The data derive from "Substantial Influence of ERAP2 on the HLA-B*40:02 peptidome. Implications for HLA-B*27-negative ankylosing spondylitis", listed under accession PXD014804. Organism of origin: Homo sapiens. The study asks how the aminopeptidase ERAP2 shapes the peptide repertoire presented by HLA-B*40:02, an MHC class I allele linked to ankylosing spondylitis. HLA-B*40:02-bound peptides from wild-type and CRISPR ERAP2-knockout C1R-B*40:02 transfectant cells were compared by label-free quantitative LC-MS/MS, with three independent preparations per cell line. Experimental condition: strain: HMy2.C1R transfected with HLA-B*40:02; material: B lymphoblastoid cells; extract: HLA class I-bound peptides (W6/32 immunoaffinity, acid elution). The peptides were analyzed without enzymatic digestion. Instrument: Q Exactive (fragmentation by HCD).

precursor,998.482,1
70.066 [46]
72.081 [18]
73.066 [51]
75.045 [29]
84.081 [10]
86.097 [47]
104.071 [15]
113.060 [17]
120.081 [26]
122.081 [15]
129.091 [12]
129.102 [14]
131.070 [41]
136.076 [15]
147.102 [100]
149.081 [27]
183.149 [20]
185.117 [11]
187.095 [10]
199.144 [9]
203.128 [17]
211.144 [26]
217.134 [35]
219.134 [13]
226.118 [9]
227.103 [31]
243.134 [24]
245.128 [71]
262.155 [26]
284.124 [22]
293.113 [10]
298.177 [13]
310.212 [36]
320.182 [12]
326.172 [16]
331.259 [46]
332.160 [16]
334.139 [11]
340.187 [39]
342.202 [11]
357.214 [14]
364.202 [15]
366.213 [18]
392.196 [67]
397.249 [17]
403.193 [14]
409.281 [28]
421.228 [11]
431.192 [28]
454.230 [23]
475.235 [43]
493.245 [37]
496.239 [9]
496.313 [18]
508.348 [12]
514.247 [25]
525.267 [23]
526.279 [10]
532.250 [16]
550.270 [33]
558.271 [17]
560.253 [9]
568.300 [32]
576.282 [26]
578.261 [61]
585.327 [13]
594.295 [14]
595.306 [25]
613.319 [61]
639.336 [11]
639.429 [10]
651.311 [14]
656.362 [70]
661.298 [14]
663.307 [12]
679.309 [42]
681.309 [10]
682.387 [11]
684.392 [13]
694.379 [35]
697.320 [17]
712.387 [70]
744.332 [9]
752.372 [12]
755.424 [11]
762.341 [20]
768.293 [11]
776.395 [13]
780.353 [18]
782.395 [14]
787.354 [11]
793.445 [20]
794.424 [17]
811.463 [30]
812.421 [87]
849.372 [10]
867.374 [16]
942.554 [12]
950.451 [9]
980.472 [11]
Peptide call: GEPFFTTSL (prob. 99%)
Calculated monoisotopic mass: 997.4757 Da | Intensity explained: 28% | Cleavages seen: 6 of 8 | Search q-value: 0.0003 | From protein: Protein arginine N-methyltransferase 7 (PRMT7, Q9NVM4) | Residues: 477-485 | Stretches of unproven order: G1-E2, S8-L9
What each peak is: 219.134 is y2 | 320.182 is y3 | 421.228 is y4 | 568.300 is y5 | 812.421 is y7 | 284.124 is b3 | 431.192 is b4 | 578.261 is b5 | 679.309 is b6 | 780.353 is b7 | 560.253 is b5-H2O | 661.298 is b6-H2O | 762.341 is b7-H2O | 849.372 is b8-H2O | 550.270 is a5 | 651.311 is a6 | 980.472 is precursor-H2O | 392.196 is internal PFF | 493.245 is internal PFFT | 594.295 is internal PFFTT | 70.066 is Imm-P | 86.097 is Imm-L/I | 120.081 is Imm-F